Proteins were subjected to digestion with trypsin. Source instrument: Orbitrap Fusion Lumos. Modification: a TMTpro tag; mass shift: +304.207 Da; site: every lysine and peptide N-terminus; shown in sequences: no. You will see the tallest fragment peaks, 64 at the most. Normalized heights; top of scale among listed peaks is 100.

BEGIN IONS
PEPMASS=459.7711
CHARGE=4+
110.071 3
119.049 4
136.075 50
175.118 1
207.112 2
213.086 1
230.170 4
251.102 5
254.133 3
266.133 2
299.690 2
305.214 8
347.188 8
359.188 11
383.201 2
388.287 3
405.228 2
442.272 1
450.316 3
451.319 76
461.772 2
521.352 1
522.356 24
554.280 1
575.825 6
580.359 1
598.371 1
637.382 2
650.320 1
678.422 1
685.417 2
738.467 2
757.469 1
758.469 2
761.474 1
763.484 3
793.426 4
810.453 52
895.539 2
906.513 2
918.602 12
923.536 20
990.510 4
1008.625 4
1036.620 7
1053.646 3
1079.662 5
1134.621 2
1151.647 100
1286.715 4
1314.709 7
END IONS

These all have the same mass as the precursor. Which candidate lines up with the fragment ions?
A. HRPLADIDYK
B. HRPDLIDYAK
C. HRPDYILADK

Chosen: B (HRPDLIDYAK). Looking at matched b and y ions, we get 4 for A, 11 for B and 6 for C.

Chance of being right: 99%
Labelled peaks: 451.319 y1; 522.356 y2; 685.417 y3; 442.272 b1; 598.371 b2; 299.690 b2++; 810.453 b4; 923.536 b5; 1036.620 b6; 1151.647 b7; 1314.709 b8; 580.359 b2-H2O; 793.426 b4-NH3; 906.513 b5-NH3; 1134.621 b7-NH3; 895.539 a5; 1008.625 a6; 1286.715 a8; 213.086 internal PD; 554.280 internal PDLID; 110.071 immonium H; 136.075 immonium Y; 305.214 whole tag